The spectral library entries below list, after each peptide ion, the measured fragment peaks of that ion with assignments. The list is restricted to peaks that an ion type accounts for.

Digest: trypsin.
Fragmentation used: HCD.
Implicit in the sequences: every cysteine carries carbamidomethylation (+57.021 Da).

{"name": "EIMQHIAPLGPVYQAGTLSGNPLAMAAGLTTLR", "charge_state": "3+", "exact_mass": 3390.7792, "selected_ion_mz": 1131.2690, "ms2": {"175.1188": [50, "y1"], "183.1490": [49, "int(PL-CO)"], "211.1439": [42, "int(PL)"], "282.1811": [42, "int(IAP)"], "292.1291": [73, "int(YQ)"], "389.2508": [54, "y3"], "464.2868": [65, "int(PLGPV)"], "490.2984": [136, "y4"], "607.8500": [84, "y12^2"], "627.3503": [42, "int(PLGPVY)"], "639.2920": [110, "b5"], "643.8500": [69, "b12^2"], "660.4039": [243, "y6"], "725.3827": [51, "b13^2"], "731.4409": [245, "y7"], "752.3760": [218, "b6"], "789.4113": [58, "b14^2"], "802.4781": [321, "y8"], "805.4026": [113, "b7-H2O"], "823.4133": [567, "b7"], "824.9296": [103, "b15^2"], "894.9590": [47, "b17-H2O^2"], "903.9640": [39, "b17^2"], "933.5204": [360, "y9"], "1004.5551": [352, "y10"], "1015.5373": [40, "b9-H2O"], "1033.5496": [178, "b9"], "1072.5569": [49, "b10-H2O"], "1090.5702": [221, "b10"], "1117.6396": [97, "y11"], "1214.6923": [999, "y12"], "1268.6799": [49, "b12-H2O"], "1286.6919": [257, "b12"], "1328.7341": [165, "y13"], "1385.7561": [438, "y14"], "1449.7549": [133, "b13"], "1472.7881": [574, "y15"], "1577.8130": [100, "b14"], "1585.8716": [149, "y16"], "1648.8507": [85, "b15"], "1686.9203": [49, "y17"], "1743.9410": [144, "y18"], "1814.9769": [86, "y19"]}}
ID confidence: near certain

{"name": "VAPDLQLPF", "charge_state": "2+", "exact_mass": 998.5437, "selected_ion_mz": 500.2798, "ms2": {"101.0709": [16, "imm Q"], "120.0807": [22, "imm F"], "143.1177": [101, "a2"], "166.0860": [15, "y1"], "171.1126": [82, "b2"], "183.1490": [14, "int(LP-CO)"], "211.1435": [17, "int(LP)"], "213.0867": [123, "int(PD)"], "242.1495": [60, "int(LQ)"], "263.1386": [999, "y2"], "284.1235": [21, "int(APD)"], "326.1706": [122, "int(PDL)"], "355.2332": [15, "int(LQL)"], "357.1763": [15, "int(DLQ)"], "376.2224": [64, "y3"], "397.2072": [14, "int(APDL)"], "454.2291": [320, "int(PDLQ)"], "468.2811": [11, "a5"], "496.2759": [25, "b5"], "567.3126": [251, "int(PDLQL)"], "596.3382": [20, "a6"], "606.3218": [10, "b6-H2O"], "624.3340": [75, "b6"], "709.4224": [14, "a7"], "737.4170": [36, "b7"]}}
ID confidence: near certain

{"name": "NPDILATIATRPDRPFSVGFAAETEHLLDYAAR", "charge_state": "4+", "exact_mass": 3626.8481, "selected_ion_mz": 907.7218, "ms2": {"175.1187": [174, "y1"], "212.1028": [168, "b2"], "440.2142": [106, "b4"], "479.7588": [400, "y8^2"], "480.2571": [598, "y4"], "594.8036": [158, "y10^2"], "595.2827": [232, "y5"], "708.3665": [803, "y6"], "750.7148": [189, "y20^3"], "767.9196": [138, "b14^2"], "821.4504": [648, "y7"], "879.2084": [202, "y32^4"], "879.4570": [349, "y32^4 iso1"], "879.7090": [428, "y32^4 iso2"], "903.2164": [160, "parent-H2O^4"], "903.4645": [613, "parent-NH3^4"], "903.7142": [999, "parent-NH3^4 iso1"], "903.9642": [896, "parent-NH3^4 iso2"], "930.8012": [117, "y25^3"], "936.4750": [344, "b26^3"], "958.5092": [351, "y8"], "974.1670": [129, "b27^3"], "1011.8626": [132, "b28^3"], "1025.8572": [202, "y28^3"], "1050.2070": [205, "b29^3"], "1063.5514": [217, "y29^3"], "1076.5664": [574, "b20-NH3^2"], "1087.5520": [195, "y9"], "1101.2468": [107, "y30^3"], "1139.5878": [175, "y31^3"], "1156.1090": [100, "b22^2"], "1188.5985": [175, "y10"], "1220.6329": [296, "b23^2"], "1262.6476": [103, "b24-NH3^2"], "1327.1659": [138, "b25-NH3^2"], "1335.6770": [601, "b25^2"], "1378.7286": [168, "b13"]}}
ID confidence: near certain

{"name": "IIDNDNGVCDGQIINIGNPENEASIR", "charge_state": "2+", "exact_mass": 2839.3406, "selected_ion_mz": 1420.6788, "ms2": {"175.1187": [115, "y1"], "199.1802": [35, "a2"], "288.2027": [51, "y2"], "375.2346": [147, "y3"], "446.2719": [129, "y4"], "461.1448": [41, "int(CDGQ)"], "571.2718": [35, "b5"], "575.3143": [72, "y5"], "685.3146": [32, "b6"], "689.3573": [133, "y6"], "725.3108": [52, "b7-NH3"], "742.3356": [48, "b7"], "824.3788": [71, "b8-NH3"], "841.4041": [66, "b8"], "898.4304": [36, "y8-NH3"], "915.4517": [871, "y8"], "1029.4948": [151, "y9"], "1069.4963": [47, "y10-NH3"], "1086.5159": [999, "y10"], "1116.4617": [45, "b10"], "1199.5990": [218, "y11"], "1200.6022": [233, "y11 iso1"], "1284.5228": [67, "b12-NH3"], "1296.6207": [54, "y12-NH3"], "1297.6189": [59, "y12-NH3 iso1"], "1301.5404": [78, "b12"], "1302.5413": [80, "b12 iso1"], "1313.6415": [624, "y12"], "1314.6448": [648, "y12 iso1"], "1397.6067": [63, "b13-NH3"], "1409.7064": [29, "y13-NH3"], "1414.6266": [65, "b13"], "1415.6246": [82, "b13 iso1"], "1426.7250": [329, "y13"], "1427.7272": [386, "y13 iso1"], "1510.6898": [32, "b14-NH3"], "1539.8085": [132, "y14"], "1540.8113": [197, "y14 iso1"], "1724.8894": [82, "y16"], "1725.8909": [117, "y16 iso1"], "1839.9126": [29, "y17"], "1999.9457": [63, "y18"]}}
ID confidence: near certain